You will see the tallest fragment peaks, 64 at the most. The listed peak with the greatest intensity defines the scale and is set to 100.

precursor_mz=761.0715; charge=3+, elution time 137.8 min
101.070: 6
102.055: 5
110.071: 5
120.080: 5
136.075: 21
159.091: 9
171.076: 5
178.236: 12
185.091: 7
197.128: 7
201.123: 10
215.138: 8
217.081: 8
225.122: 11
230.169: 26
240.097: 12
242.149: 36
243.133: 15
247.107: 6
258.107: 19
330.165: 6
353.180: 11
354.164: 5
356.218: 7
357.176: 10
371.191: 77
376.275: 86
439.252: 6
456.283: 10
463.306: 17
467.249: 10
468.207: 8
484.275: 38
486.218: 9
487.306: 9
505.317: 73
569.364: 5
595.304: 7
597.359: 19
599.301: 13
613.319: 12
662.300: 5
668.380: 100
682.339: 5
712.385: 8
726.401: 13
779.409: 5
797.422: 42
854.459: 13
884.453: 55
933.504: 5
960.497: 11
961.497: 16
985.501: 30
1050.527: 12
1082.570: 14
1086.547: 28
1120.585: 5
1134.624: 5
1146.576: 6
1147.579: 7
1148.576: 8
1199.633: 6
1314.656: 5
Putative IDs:
1. IQEIIEQLDITTSEYEK(+229.16) (high)
PTMs: a TMT 6/10/11-plex tag on K17
Formula: C98[13C]4H166N21[15N]O36
Calculated monoisotopic mass: 2280.1940 Da
Explained intensity: 80%
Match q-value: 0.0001
From protein: 60 kDa heat shock protein, mitochondrial (A0ABI7YC12)
Protein positions: 361-377
Order not shown by the fragments: I1-Q2
Ions assigned: 376.275 -> y1 | 505.317 -> y2 | 668.380 -> y3 | 797.422 -> y4 | 884.453 -> y5 | 985.501 -> y6 | 1086.547 -> y7 | 1199.633 -> y8 | 1314.656 -> y9 | 242.149 -> b2 | 371.191 -> b3 | 484.275 -> b4 | 597.359 -> b5 | 726.401 -> b6 | 854.459 -> b7 | 1082.570 -> b9 | 487.306 -> y2-H2O | 779.409 -> y4-H2O | 225.122 -> b2-NH3 | 353.180 -> b3-H2O | 354.164 -> b3-NH3 | 467.249 -> b4-NH3 | 456.283 -> a4 | 569.364 -> a5 | 197.128 -> int IT-H2O | 215.138 -> int IT | 217.081 -> int SE | 240.097 -> int QE-H2O | 243.133 -> int EI | 258.107 -> int QE | 330.165 -> int DIT | 356.218 -> int EII | 357.176 -> int QLD | 486.218 -> int EQLD | 101.070 -> imm Q | 102.055 -> imm E | 136.075 -> imm Y | 230.169 -> cleaved tag

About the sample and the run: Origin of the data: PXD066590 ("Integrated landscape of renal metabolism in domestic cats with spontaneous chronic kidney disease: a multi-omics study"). The sample was sourced from Felis catus. Experimental condition: material: kidney cortex. Peptides were produced with trypsin as the protease. The instrument used was Orbitrap Fusion Lumos.